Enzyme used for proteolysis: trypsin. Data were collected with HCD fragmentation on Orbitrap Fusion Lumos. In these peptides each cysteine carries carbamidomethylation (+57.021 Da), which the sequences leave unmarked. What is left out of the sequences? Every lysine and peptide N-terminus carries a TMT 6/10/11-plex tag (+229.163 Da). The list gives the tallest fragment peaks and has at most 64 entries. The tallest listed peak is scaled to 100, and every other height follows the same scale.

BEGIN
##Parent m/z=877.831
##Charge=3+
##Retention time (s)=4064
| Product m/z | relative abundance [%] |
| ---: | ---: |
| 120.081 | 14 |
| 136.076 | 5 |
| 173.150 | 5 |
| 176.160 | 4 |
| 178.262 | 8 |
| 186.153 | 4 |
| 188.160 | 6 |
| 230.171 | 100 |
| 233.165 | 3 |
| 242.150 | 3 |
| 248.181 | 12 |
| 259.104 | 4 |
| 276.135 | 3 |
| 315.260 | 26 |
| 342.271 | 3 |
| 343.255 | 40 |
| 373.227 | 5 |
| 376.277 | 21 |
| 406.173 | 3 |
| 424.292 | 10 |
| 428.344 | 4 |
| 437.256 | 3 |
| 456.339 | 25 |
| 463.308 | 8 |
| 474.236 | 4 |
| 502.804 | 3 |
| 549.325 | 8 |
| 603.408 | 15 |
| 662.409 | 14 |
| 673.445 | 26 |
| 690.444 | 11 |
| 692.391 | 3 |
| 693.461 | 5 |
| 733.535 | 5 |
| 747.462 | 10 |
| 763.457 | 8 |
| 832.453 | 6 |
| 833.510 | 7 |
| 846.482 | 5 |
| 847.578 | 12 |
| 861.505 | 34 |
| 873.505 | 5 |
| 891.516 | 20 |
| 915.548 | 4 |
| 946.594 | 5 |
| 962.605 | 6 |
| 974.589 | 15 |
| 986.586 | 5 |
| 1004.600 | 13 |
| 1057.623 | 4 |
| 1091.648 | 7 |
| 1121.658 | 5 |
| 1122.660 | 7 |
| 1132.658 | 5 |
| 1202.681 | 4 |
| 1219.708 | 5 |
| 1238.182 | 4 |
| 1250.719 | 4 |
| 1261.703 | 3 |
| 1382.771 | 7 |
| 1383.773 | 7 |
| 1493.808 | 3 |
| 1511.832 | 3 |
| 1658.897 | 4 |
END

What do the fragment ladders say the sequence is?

The neutral mass is 2630.471 Da for the 3+ precursor at m/z 877.831.

With water plus a proton (19.018) as the starting point, the y ladder from the C-terminus reads:
y1 376.277: +357.259 = K(+229.16)
y2 733.535: +357.258 = K(+229.16)
y3 847.578: +114.043 = N
y4 962.605: +115.027 = D
y5 1091.648: +129.043 = E
y6 1219.708: +128.060 = Q
y7 1382.771: +163.063 = Y
Subtract the last y ion from the whole peptide (MH+): 1248.71 = a stretch of undetermined residues

With a proton (1.007) as the starting point, the b ladder from the N-terminus reads:
b1 343.255: +342.248 = L/I with the terminal +229.16
b2 456.339: +113.084 = L/I
b3 603.408: +147.069 = F
b4 690.444: +87.036 = S
b5 747.462: +57.018 = G
b6 861.505: +114.043 = N
b7 974.589: +113.084 = L/I
b8 1121.658: +147.069 = F

Joining the ladders at b 1121.658 and y 1382.771: 128.06 = Q

The peptide in the match is IIFSGNLFQYQEDNKK, at 2630.468 Da by calculation. The ladders do not distinguish L from I.

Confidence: 0.99
Peak labels: whole tag at 230.171, b1 at 343.255, b6 at 861.505, a1 at 315.260, b2 at 456.339, y1 at 376.277, b7 at 974.589, b3 at 603.408, immonium F at 120.081, y3 at 847.578, b4 at 690.444, y3^2+ at 424.292, b5 at 747.462, a6 at 833.510, y7 isotope at 1383.773, y7 at 1382.771, b8 isotope at 1122.660, y5 at 1091.648, y4 at 962.605, b8 at 1121.658, y6 at 1219.708, immonium Y at 136.076, y2 at 733.535, a7 at 946.594, a2 at 428.344, int(SGN) at 259.104, y6-17 at 1202.681, int(FQ) at 276.135, int(FSGN) at 406.173, y8-17 at 1493.808